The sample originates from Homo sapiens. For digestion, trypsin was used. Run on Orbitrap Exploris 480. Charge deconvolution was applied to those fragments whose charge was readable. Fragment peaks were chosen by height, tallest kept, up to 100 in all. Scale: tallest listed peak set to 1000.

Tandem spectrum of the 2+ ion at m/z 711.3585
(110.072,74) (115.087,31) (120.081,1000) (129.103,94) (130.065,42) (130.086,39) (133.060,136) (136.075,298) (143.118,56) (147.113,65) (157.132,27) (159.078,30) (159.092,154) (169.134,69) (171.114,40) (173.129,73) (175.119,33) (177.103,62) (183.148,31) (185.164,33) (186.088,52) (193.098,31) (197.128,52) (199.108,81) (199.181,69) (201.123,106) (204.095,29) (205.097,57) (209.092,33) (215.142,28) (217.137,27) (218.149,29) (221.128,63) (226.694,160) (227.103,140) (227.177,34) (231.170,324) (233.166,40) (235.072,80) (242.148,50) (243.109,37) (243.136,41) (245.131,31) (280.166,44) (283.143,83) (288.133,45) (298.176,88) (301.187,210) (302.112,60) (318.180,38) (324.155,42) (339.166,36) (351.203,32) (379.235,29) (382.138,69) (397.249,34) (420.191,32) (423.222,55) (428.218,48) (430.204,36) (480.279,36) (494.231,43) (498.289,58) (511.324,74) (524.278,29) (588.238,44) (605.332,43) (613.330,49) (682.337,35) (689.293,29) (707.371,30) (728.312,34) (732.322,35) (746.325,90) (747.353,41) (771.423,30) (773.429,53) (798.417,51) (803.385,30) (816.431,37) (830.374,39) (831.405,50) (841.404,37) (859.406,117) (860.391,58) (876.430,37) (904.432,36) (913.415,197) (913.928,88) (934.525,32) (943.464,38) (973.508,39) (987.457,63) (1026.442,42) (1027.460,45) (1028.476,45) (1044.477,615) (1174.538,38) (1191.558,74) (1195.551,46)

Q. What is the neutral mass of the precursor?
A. 1420.702 Da, the result of (m/z minus 1.00728) times 2.

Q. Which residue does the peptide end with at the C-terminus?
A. V, that is, valine.

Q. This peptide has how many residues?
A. Number of residues: 13.

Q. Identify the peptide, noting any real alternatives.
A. LADQC(cam)TGLQGFLV
Conf.: very high, 99%

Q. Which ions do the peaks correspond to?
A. {"120.081": "imm. F", "157.132": "a2", "231.170": "y2", "318.180": "GFL internal", "428.218": "b4", "588.238": "b5", "689.293": "b6", "728.312": "b7-H2O", "746.325": "b7", "831.405": "a8", "841.404": "b8-H2O", "859.406": "b8", "987.457": "b9", "1027.460": "b10-NH3", "1044.477": "b10", "1174.538": "b11-NH3", "1191.558": "b11"}

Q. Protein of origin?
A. Tubulin alpha-1A chain (TUBA1A, Q71U36), residues 125 to 137 (shared; other genes: 3).

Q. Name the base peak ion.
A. That's imm. F at m/z 120.081, in other words the immonium ion of phenylalanine.

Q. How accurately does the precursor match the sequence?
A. We calculate m/z 711.3583, so the error is +0.3 ppm.